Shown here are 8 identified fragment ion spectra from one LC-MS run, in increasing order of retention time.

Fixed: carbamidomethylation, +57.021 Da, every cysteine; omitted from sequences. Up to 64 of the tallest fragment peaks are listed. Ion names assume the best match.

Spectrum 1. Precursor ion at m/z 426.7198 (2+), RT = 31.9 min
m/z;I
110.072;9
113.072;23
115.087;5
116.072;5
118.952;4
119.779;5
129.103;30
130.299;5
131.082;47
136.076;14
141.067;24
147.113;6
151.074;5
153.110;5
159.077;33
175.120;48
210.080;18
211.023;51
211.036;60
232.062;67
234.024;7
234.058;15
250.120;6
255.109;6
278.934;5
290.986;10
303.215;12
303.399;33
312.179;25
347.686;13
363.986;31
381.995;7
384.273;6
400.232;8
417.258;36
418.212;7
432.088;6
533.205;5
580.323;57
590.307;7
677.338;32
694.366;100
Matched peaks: 131.082 a2, 136.076 immonium Y, 141.067 b2-18, 159.077 b2, 175.120 y1, 255.109 b3-18, 303.215 y2, 347.686 y5^2, 400.232 y3-17, 417.258 y3, 418.212 parent-17^2, 533.205 b5-17, 580.323 y4, 677.338 y5-17, 694.366 y5
Suggested sequence: GTNYNKR 0.99
Matched intensity: 49%
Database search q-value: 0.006
Observed mass: 851.425 Da

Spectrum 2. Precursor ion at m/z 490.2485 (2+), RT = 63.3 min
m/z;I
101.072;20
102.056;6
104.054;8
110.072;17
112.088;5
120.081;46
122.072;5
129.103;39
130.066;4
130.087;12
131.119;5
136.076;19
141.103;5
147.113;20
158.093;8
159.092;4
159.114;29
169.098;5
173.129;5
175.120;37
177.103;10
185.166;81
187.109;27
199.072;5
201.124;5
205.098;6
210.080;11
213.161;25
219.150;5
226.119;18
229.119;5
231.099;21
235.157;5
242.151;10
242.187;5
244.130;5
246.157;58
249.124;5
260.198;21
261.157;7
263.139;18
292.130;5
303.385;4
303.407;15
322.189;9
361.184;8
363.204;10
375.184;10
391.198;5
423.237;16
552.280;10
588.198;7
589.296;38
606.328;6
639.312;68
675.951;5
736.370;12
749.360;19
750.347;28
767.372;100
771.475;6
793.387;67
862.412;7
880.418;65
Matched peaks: 102.056 immonium E, 112.088 immonium R-17, 120.081 immonium F, 158.093 y1-17, 159.114 a2, 169.098 b2-18, 175.120 y1, 187.109 b2, 226.119 b3-18, 244.130 b3, 246.157 y2, 292.130 internal SGF, 361.184 y3, 363.204 a4, 391.198 b4, 589.296 y5, 736.370 y6, 793.387 y7, 862.412 y8-18, 880.418 y8
Suggested sequence: VSGFVEDAR 0.99
Matched intensity: 39%
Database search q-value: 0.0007
Observed mass: 978.482 Da

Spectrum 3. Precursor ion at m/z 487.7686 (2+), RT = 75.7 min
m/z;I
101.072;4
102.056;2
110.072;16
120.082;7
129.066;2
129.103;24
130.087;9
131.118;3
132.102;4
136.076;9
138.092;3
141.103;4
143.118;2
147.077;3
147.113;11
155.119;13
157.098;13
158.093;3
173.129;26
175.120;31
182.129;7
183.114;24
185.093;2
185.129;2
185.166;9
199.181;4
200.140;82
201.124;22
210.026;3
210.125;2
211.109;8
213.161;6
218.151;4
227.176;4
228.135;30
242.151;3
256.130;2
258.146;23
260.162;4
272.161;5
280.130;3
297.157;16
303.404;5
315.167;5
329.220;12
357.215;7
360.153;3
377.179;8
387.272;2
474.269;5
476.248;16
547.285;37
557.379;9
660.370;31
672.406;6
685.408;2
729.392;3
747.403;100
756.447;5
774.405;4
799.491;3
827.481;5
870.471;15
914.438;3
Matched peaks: 158.093 y1-17, 173.129 internal LS-28, 175.120 y1, 183.114 internal LS-18, 185.129 internal LA, 200.140 a2, 201.124 internal LS, 210.125 b2-18, 211.109 b2-17, 228.135 b2, 258.146 internal AVS, 272.161 internal SLA, 297.157 b3-18, 315.167 b3, 360.153 y3-17, 377.179 y3, 476.248 y4, 547.285 y5, 660.370 y6, 729.392 y7-18, 747.403 y7
Suggested sequence: NLSLAVSDR 0.99
Matched intensity: 64%
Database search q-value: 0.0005
Observed mass: 973.523 Da

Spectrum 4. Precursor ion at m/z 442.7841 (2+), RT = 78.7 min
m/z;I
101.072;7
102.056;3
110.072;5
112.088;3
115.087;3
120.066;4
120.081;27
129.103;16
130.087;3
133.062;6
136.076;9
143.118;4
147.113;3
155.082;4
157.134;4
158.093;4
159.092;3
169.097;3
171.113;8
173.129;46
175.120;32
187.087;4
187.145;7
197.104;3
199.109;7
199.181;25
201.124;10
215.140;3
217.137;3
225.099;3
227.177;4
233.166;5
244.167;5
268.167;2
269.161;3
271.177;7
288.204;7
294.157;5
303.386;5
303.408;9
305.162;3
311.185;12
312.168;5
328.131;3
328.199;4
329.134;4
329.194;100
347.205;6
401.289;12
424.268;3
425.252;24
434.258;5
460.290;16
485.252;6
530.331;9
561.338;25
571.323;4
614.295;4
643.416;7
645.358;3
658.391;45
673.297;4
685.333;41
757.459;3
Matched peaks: 112.088 immonium R-17, 158.093 y1-17, 175.120 y1, 199.181 a2, 227.177 b2, 329.194 y3-18, 347.205 y3, 460.290 y4, 561.338 y5, 658.391 y6
Suggested sequence: LIPTITAR 0.95
Matched intensity: 39%
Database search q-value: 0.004
Observed mass: 883.554 Da

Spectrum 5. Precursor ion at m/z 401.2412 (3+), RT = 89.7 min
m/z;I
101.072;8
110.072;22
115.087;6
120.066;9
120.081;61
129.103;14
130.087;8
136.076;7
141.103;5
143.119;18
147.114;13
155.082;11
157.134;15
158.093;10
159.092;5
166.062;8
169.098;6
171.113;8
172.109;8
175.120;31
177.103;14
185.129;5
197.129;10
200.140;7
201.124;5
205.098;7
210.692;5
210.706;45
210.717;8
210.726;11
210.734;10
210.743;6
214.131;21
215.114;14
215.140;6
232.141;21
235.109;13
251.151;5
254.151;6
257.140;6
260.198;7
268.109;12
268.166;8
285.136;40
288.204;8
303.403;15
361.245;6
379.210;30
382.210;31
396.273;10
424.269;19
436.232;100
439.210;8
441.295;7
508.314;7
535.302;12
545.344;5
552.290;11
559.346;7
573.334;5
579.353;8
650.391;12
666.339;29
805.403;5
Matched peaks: 101.072 immonium Q, 120.081 immonium F, 129.103 y1-18, 130.087 y1-17, 147.114 y1, 214.131 b2, 260.198 y2, 361.245 y3, 396.273 a4, 424.269 b4, 508.314 y4, 535.302 b5-17, 579.353 y5, 650.391 y6
Suggested sequence: RGPLQAAFTIK 0.99
Matched intensity: 23%
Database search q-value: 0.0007
Observed mass: 1200.702 Da

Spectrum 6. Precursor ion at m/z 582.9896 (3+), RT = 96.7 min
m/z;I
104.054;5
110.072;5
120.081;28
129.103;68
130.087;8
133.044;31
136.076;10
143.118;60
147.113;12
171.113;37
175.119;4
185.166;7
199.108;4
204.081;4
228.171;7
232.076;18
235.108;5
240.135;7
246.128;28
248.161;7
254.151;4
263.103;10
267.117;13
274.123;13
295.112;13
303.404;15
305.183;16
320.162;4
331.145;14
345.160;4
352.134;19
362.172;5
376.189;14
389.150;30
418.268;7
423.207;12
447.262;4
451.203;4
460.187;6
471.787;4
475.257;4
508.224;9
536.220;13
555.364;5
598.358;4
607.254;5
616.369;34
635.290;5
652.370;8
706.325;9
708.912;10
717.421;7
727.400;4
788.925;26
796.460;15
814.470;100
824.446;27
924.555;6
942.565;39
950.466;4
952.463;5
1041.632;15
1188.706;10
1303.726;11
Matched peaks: 120.081 immonium F, 129.103 y1-18, 130.087 y1-17, 133.044 immonium C(cam), 143.118 a2, 147.113 y1, 171.113 b2, 199.108 internal PT, 204.081 internal AC-28, 228.171 internal VK, 232.076 internal AC, 235.108 internal DF-28, 246.128 internal CL-28, 248.161 y2, 263.103 internal DF, 274.123 internal CL, 305.183 y3, 331.145 b3, 345.160 internal ACL, 362.172 internal DFV, 376.189 internal LDF, 389.150 internal CLD, 418.268 y4, 460.187 internal ACLD, 471.787 y9^2, 475.257 internal LDFV, 536.220 internal CLDF, 598.358 y6-18, 616.369 y6, 652.370 y12^2, 706.325 b6, 708.912 y13^2, 717.421 y7, 788.925 y14^2, 796.460 y8-18, 814.470 y8, 824.446 y15^2, 924.555 y9-18, 942.565 y9, 1041.632 y10, 1188.706 y11, 1303.726 y12
Suggested sequence: VACLDFVKPTPTLGTK 0.99
Matched intensity: 83%
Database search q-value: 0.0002
Observed mass: 1745.947 Da

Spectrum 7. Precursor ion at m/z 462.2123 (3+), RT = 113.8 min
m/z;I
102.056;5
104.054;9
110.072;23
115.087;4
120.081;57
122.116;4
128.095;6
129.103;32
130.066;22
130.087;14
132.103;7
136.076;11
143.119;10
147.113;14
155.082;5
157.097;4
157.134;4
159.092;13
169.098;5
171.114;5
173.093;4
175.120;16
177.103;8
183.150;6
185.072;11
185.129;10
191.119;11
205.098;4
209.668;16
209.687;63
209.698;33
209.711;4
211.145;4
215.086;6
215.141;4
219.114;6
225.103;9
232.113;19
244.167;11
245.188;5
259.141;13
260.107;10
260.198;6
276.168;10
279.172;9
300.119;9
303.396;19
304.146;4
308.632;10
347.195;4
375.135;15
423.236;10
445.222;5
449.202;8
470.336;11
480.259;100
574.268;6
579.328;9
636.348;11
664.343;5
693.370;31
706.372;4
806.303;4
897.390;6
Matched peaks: 104.054 immonium M, 120.081 immonium F, 159.092 immonium W, 175.120 y1, 232.113 a2, 259.141 y2-17, 260.107 b2, 276.168 y2, 375.135 b3, 423.236 y3, 480.259 y4, 579.328 y5, 636.348 y6, 693.370 y7, 806.303 b7
Suggested sequence: CVDWMGGVGFTR 0.99
Matched intensity: 40%
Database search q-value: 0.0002
Observed mass: 1383.615 Da

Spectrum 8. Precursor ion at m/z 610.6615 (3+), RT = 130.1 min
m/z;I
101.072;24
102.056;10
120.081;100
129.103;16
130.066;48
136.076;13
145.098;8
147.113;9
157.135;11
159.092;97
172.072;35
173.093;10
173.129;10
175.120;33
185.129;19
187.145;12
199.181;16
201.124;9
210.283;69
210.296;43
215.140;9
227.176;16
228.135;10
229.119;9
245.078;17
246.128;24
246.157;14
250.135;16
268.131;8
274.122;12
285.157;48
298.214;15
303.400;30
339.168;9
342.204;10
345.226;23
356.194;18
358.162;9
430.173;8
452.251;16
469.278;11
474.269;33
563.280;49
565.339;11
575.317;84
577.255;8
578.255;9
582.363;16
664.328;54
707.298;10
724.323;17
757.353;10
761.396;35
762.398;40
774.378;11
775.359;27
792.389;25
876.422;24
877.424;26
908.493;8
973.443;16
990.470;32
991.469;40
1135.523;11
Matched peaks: 101.072 immonium Q, 102.056 immonium E, 129.103 y1-18, 147.113 y1, 172.072 b2, 268.131 b3-17, 285.157 b3, 298.214 internal IAL, 339.168 b4-17, 342.204 internal LID, 356.194 b4, 358.162 internal IDE, 452.251 b5-17, 469.278 b5, 563.280 y7, 565.339 b6-17, 582.363 b6, 664.328 y8, 774.378 y9-18, 775.359 y9-17, 792.389 y9, 1135.523 y12
Suggested sequence: NGIALLIDEVQTGGGSTGK 0.99
Matched intensity: 29%
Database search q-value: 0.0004
Observed mass: 1828.963 Da

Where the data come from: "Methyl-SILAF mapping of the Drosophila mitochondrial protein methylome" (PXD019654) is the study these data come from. Source organism: Drosophila melanogaster. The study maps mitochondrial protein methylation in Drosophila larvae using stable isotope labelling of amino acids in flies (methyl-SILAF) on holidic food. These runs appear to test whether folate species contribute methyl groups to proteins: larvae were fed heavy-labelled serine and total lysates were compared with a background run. The peptides result from digestion with trypsin. Frag. method: HCD.